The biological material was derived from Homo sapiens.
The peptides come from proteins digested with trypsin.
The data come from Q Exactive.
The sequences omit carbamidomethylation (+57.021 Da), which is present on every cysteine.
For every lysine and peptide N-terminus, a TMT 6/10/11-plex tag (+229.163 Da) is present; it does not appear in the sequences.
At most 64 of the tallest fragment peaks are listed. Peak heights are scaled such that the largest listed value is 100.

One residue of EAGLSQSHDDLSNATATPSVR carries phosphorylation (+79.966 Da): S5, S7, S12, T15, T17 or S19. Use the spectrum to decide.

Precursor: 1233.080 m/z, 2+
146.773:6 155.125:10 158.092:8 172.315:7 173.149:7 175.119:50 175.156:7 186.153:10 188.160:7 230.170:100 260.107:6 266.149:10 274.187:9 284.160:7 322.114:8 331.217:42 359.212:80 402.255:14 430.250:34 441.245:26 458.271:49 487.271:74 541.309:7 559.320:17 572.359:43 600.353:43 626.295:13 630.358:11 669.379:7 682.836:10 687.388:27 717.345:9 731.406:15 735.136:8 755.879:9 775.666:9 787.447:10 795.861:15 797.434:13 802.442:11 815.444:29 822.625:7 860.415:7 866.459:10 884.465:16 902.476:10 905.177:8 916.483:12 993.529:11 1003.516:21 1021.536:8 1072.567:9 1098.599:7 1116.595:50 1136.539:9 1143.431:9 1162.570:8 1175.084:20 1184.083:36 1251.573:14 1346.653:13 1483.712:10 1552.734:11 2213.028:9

The residue carrying it is S7: EAGLSQS[Phospho]HDDLSNATATPSVR. For b5 at 687.388 and b6 at 815.444, S7 gives a match and placement on S5 gives none. There is a fit between y10 at 1003.516, y11 at 1116.595 and y13 at 1346.653 and S7, and none between y10 at 1003.516, y11 at 1116.595 and y13 at 1346.653 and S12. The modification must be on S7, not on T15, to fit y7 at 731.406, y10 at 1003.516 and y11 at 1116.595.

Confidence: 99%
Peak identities: y1-NH3 158.092, y1 175.119, cleaved tag 230.170, internal PSV-H2O 266.149, y2 274.187, internal PSV 284.160, a1 331.217, b1 359.212, a2 402.255, b2 430.250, y4-NH3 441.245, y4 458.271, b3 487.271, y5-H2O 541.309, y5 559.320, a4 572.359, b4 600.353, b10-H3PO4 2+ 626.295, y6 630.358, b5-H2O 669.379, b11-H3PO4 2+ 682.836, b5 687.388, y7 731.406, a6 787.447, b6-H2O 797.434, y8 802.442, b6 815.444, b7-H3PO4 884.465, y9 916.483, y10 1003.516, y11-H2O 1098.599, y11 1116.595, p-H3PO4 2+ 1184.083, b10-H3PO4 1251.573, y13 1346.653, y14 1483.712, y15-H3PO4 1552.734